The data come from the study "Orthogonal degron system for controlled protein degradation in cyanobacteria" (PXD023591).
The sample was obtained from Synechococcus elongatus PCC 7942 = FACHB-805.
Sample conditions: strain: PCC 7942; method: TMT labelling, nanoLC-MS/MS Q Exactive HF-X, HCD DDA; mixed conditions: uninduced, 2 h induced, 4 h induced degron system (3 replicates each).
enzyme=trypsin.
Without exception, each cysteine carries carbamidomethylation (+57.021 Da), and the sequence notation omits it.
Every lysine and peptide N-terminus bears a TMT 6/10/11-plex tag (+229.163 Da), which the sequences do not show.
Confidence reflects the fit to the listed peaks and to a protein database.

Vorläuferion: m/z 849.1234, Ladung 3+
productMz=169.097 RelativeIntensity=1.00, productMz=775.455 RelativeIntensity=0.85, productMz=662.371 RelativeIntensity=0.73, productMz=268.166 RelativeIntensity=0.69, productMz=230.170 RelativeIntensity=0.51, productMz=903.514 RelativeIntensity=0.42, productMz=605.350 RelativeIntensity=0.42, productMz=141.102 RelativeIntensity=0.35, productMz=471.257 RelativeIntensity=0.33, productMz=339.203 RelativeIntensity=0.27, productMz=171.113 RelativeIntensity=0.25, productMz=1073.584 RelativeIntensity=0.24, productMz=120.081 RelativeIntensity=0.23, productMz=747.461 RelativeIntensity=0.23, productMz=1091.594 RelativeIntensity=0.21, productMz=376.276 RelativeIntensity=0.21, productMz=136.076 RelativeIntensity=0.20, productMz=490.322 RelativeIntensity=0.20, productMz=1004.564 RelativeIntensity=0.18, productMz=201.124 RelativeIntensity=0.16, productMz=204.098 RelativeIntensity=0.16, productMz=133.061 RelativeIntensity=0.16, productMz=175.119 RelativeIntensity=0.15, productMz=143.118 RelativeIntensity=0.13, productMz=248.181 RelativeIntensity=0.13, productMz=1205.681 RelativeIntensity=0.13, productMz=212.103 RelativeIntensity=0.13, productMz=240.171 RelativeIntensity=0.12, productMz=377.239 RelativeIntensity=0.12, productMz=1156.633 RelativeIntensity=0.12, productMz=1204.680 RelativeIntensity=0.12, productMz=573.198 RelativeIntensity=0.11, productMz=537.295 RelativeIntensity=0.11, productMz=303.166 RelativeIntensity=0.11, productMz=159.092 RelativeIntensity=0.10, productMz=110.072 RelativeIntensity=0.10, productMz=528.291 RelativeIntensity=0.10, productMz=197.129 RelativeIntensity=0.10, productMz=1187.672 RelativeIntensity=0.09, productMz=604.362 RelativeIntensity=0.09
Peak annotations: 169.097 = PA internal | 775.455 = b5 | 662.371 = b4 | 268.166 = VPA internal | 230.170 = cleaved tag | 903.514 = b6 | 605.350 = b3 | 141.102 = PA-CO internal | 471.257 = y6 | 339.203 = PAVA internal | 171.113 = GI internal | 1073.584 = b8-H2O | 120.081 = immonium F | 747.461 = a5 | 1091.594 = b8 | 490.322 = b2 | 1004.564 = b7 | 201.124 = SL internal | 204.098 = y3 | 133.061 = y2 | 143.118 = GI-CO internal | 1205.681 = b9 M+1 | 377.239 = b1 | 1204.680 = b9 | 303.166 = y4 | 197.129 = VP internal
Best candidate: FLDGIQTSLGNGDEVSIVPAVAGG
Probability correct: 0.99
Elemental formula: C109[13C]4H182N27[15N]O38
Theoretical neutral mass: 2544.3274 Da
Cleavages seen: 13 of 23
Order not fixed by the main ion series: G10-V18, P19-A20